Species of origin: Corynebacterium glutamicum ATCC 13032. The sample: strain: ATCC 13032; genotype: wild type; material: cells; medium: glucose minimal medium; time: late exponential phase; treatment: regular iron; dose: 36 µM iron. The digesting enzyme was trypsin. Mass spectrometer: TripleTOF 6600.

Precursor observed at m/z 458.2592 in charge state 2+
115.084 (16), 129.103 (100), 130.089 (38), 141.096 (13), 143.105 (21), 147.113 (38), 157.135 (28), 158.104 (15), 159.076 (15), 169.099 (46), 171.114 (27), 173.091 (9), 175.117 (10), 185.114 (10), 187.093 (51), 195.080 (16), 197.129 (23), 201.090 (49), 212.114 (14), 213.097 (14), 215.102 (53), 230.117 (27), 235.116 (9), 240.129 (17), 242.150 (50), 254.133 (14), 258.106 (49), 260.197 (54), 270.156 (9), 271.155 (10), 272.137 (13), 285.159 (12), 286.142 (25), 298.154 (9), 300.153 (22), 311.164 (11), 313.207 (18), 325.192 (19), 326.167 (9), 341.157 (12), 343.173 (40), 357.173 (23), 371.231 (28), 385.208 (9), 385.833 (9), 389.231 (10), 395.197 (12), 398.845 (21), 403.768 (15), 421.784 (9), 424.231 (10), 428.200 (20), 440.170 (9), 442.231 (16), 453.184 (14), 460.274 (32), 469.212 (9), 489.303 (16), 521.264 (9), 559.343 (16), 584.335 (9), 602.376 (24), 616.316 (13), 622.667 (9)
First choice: VDAAVAEIK
Estimated confidence: 0.99
Mods: none
Mass error: -3.8 ppm
Intensity explained: 27%
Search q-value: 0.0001
Residues whose order the peaks leave open: V1-D2, A6-E7
Identified fragments: 129.103 (y1-H2O+) | 147.113 (y1+) | 215.102 (b2+) | 260.197 (y2+) | 286.142 (b3+) | 357.173 (b4+) | 371.231 (y3-H2O+) | 460.274 (y4+) | 559.343 (y5+)